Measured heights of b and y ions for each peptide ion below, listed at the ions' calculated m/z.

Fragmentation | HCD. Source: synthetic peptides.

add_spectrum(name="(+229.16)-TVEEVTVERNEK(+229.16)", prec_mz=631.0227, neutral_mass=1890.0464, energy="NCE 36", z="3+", ions=[
    (331.2179, 33, "b(1)"),
    (376.2757, 44, "y(1)"),
    (388.2348, 78, "y(4)^2"),
    (430.2863, 33, "b(2)"),
    (505.3183, 22, "y(2)"),
    (559.3289, 33, "b(3)"),
    (602.3484, 100, "y(8)^2"),
    (619.3613, 78, "y(3)"),
    (636.8535, 33, "b(9)^2"),
    (666.8697, 44, "y(9)^2"),
    (688.3715, 89, "b(4)"),
    (693.8749, 11, "b(10)^2"),
    (731.3910, 44, "y(10)^2"),
    (758.3962, 56, "b(11)^2"),
    (780.9252, 78, "y(11)^2"),
    (787.4399, 44, "b(5)"),
    (888.4876, 56, "b(6)"),
    (987.5560, 11, "b(7)"),
    (1116.5986, 22, "b(8)")
])

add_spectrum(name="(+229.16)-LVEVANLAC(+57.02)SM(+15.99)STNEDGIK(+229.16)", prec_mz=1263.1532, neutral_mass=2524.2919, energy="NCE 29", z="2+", ions=[
    (343.2543, 28, "b(1)"),
    (376.2757, 57, "y(1)"),
    (442.3227, 30, "b(2)"),
    (489.3598, 6, "y(2)"),
    (546.3813, 100, "y(3)"),
    (571.3653, 49, "b(3)"),
    (661.4082, 17, "y(4)"),
    (670.4337, 49, "b(4)"),
    (741.4708, 42, "b(5)"),
    (790.4508, 10, "y(5)"),
    (855.5137, 45, "b(6)"),
    (904.4937, 13, "y(6)"),
    (968.5978, 53, "b(7)"),
    (1005.5414, 12, "y(7)"),
    (1039.6349, 50, "b(8)"),
    (1092.5735, 21, "y(8)"),
    (1199.6655, 22, "b(9)"),
    (1239.6089, 5, "y(9)"),
    (1286.6976, 8, "b(10)"),
    (1326.6409, 11, "y(10)"),
    (1433.7330, 7, "b(11)"),
    (1486.6715, 19, "y(11)"),
    (1557.7086, 25, "y(12)"),
    (1621.8127, 4, "b(13)"),
    (1670.7927, 5, "y(13)"),
    (1784.8356, 11, "y(14)"),
    (1855.8727, 9, "y(15)"),
    (1954.9412, 4, "y(16)"),
    (1979.9252, 12, "b(16)")
])

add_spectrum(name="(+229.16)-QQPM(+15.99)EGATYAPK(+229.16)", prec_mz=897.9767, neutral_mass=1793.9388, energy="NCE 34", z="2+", ions=[
    (358.2288, 43, "b(1)"),
    (376.2757, 8, "y(1)"),
    (473.3285, 100, "y(2)"),
    (486.2874, 64, "b(2)"),
    (544.3656, 19, "y(3)"),
    (583.3401, 1, "b(3)"),
    (655.3366, 1, "y(10)^2"),
    (707.4290, 7, "y(4)"),
    (730.3755, 1, "b(4)"),
    (808.4766, 5, "y(5)"),
    (859.4181, 2, "b(5)"),
    (879.5137, 2, "y(6)"),
    (936.5352, 5, "y(7)"),
    (987.4767, 1, "b(7)"),
    (1065.5778, 2, "y(8)"),
    (1088.5244, 1, "b(8)"),
    (1251.5876, 1, "b(9)"),
    (1309.6660, 3, "y(10)"),
    (1322.6249, 3, "b(10)")
])

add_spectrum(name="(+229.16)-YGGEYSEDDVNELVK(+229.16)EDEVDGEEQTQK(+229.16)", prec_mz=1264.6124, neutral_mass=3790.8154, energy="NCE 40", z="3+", ions=[
    (376.2757, 97, "y(1)"),
    (393.2336, 56, "b(1)"),
    (450.2550, 30, "b(2)"),
    (504.3343, 53, "y(2)"),
    (507.2765, 26, "b(3)"),
    (605.3820, 49, "y(3)"),
    (636.3190, 97, "b(4)"),
    (733.4406, 33, "y(4)"),
    (799.3824, 52, "b(5)"),
    (862.4832, 23, "y(5)"),
    (886.4144, 26, "b(6)"),
    (991.5258, 8, "y(6)"),
    (997.0099, 8, "y(13)^2"),
    (1015.4570, 27, "b(7)"),
    (1046.5442, 4, "y(14)^2"),
    (1048.5472, 99, "y(7)"),
    (1079.0413, 8, "b(15)^2"),
    (1103.0862, 5, "y(15)^2"),
    (1130.4840, 52, "b(8)"),
    (1143.5625, 7, "b(16)^2"),
    (1163.5742, 25, "y(8)"),
    (1201.0760, 18, "b(17)^2"),
    (1245.5109, 100, "b(9)"),
    (1262.6426, 13, "y(9)"),
    (1265.5973, 26, "b(18)^2"),
    (1274.1631, 4, "y(18)^2"),
    (1344.5793, 13, "b(10)"),
    (1372.6450, 5, "b(20)^2"),
    (1391.6852, 14, "y(10)"),
    (1458.6222, 12, "b(11)"),
    (1506.7122, 6, "y(11)"),
    (1587.6648, 13, "b(12)"),
    (1635.7548, 8, "y(12)"),
    (1700.7489, 6, "b(13)"),
    (1799.8173, 4, "b(14)")
])